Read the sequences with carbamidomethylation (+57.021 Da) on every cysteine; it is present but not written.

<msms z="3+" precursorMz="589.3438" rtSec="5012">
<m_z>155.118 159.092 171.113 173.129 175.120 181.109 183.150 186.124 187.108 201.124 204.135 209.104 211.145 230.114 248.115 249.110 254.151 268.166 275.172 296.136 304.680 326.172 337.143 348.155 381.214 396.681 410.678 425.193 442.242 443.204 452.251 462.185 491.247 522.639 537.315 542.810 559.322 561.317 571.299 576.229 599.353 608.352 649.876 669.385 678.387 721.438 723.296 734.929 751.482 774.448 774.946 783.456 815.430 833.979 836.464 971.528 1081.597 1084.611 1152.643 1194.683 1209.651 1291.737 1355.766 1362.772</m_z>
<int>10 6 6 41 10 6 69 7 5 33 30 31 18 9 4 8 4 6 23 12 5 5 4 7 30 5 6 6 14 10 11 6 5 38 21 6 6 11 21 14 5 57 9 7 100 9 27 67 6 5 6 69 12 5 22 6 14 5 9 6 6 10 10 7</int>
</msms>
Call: VTPLGTLLRPLNSEAGK
Assignment confidence: confident
Close rivals: none
Modified residues: none
Molecular formula: C78H136N22O24
Precursor error: -0.1 ppm
Explained intensity: 57%
Bonds covered: 12 of 16
Protein: Photosystem II reaction center protein H (psbH, P22666)
Protein's organism: Chlamydomonas reinhardtii
Measured neutral mass: 1765.010 Da
Cleavage: one end was not made by the enzyme
Stretches of unproven order: P10-N12, S13-E14, G16-K17
Ion assignments: 678.387 (y13^2), 783.456 (y15^2), 183.150 (internal-PL-CO), 734.929 (y14^2), 173.129 (a2), 522.639 (y15^3), 201.124 (b2), 204.135 (y2), 275.172 (y3), 211.145 (internal-PL), 815.430 (y8), 1355.766 (y13), 649.876 (y12^2), 669.385 (y13-H2O^2), 186.124 (y2-H2O), 774.946 (y15-NH3^2), 542.810 (y10^2), 268.166 (internal-PLG), 971.528 (y9), 171.113 (internal-LG), 774.448 (y15-H2O^2), 599.353 (y11^2), 187.108 (y2-NH3), 1084.611 (y10), 491.247 (y5), 833.979 (y16^2)

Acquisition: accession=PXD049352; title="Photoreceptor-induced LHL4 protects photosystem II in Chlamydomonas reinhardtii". Sample: Chlamydomonas reinhardtii. Proteolytic enzyme: trypsin. The instrument used was Orbitrap Exploris 480.